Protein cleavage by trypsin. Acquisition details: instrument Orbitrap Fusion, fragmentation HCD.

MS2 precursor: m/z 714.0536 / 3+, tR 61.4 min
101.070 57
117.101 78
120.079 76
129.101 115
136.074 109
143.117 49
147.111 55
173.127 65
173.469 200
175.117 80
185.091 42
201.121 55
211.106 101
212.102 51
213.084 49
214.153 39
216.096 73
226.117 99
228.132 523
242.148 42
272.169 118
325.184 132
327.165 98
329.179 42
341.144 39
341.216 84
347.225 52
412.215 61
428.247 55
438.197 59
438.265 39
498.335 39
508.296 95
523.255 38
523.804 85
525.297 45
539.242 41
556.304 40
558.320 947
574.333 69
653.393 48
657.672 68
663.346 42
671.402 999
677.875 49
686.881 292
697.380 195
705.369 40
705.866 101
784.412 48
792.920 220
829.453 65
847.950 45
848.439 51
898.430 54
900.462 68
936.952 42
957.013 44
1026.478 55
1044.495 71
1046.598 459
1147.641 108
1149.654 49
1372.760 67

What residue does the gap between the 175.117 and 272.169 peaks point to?
Observed 97.052, residue mass 97.053, matched to proline (P).

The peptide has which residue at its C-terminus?
Arginine (R).

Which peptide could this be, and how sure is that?
VQISQPDPQTPSGALIHVPR
Probability: 99%
Also possible: none close

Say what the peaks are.
175.12 y1
272.17 y2
508.30 y4
1046.60 y10
523.80 y10++
1147.64 y11
574.33 y11++
1372.76 y13
686.88 y13++
792.92 y15++
900.46 y17++
957.01 y18++
228.13 b2
341.22 b3
428.25 b4
556.30 b5
677.88 y13-H2O++
784.41 y15-NH3++
847.95 y16-H2O++
848.44 y16-NH3++
211.11 b2-NH3
216.10 int. SGA
242.15 int. GAL
327.17 int. PQT
329.18 int. QIS
341.14 int. QPD
438.20 int. QPDP
539.24 int. PDPQT
101.07 Imm-Q